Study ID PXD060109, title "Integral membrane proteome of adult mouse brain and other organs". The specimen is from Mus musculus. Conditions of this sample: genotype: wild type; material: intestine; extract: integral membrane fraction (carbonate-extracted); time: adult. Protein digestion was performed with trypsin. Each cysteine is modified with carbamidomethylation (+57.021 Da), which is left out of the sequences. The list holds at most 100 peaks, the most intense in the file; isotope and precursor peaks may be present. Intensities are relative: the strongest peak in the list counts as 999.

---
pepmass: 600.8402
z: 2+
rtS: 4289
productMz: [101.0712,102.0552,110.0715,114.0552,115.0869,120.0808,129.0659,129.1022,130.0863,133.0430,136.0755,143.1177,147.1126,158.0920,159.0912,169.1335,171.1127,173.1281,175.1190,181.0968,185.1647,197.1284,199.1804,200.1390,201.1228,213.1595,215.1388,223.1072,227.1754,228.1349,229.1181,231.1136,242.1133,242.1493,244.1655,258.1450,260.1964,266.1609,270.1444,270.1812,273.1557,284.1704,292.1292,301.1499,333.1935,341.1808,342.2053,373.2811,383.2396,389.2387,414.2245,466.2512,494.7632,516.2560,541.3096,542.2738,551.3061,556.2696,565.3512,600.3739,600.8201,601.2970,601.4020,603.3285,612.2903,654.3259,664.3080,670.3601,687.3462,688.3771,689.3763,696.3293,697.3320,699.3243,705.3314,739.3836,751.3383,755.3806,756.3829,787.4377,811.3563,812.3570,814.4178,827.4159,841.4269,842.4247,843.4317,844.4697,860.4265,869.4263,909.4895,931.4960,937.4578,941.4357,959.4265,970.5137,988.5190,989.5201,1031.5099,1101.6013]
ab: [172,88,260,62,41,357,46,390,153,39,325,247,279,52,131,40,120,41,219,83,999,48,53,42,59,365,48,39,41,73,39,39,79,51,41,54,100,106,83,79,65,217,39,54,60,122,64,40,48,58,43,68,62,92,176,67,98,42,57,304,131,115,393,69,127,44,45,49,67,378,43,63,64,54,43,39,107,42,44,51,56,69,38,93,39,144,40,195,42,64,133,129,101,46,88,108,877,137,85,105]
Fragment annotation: 110.0715 = immonium H | 120.0808 = immonium F | 129.1022 = y(1)-H2O | 130.0863 = y(1)-NH3 | 147.1126 = y(1) | 173.1281 = int. TV-CO | 185.1647 = a(2) | 201.1228 = int. TV | 213.1595 = b(2) | 258.1450 = int. LGS | 266.1609 = y(2)-H2O | 270.1812 = b(3) | 284.1704 = y(2) | 301.1499 = int. GSGV | 383.2396 = y(3) | 414.2245 = y(8)-NH3^2 | 466.2512 = y(9)^2 | 494.7632 = y(10)^2 | 541.3096 = y(5) | 551.3061 = y(11)^2 | 670.3601 = y(6)-H2O | 688.3771 = y(6) | 689.3763 = y(6) isotope | 787.4377 = y(7) | 844.4697 = y(8) | 931.4960 = y(9) | 970.5137 = y(10)-H2O | 988.5190 = y(10) | 989.5201 = y(10) isotope | 1101.6013 = y(11)
Interpretation: VLGSGVFGTVHK [0.99]
Modified residues: none | Matched intensity: 50% | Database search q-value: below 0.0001 | Observed mass: 1199.666 Da | Order taken from the database: G8-T9
Probably mixed in: GIGFSHGNVWK, charge 2, m/z 601.31; its peaks: 171.1127 = b(2) | 228.1349 = b(3) | 333.1935 = y(2) | 603.3285 = y(5) | 827.4159 = y(7) | 869.4263 = b(9) | 1031.5099 = y(9)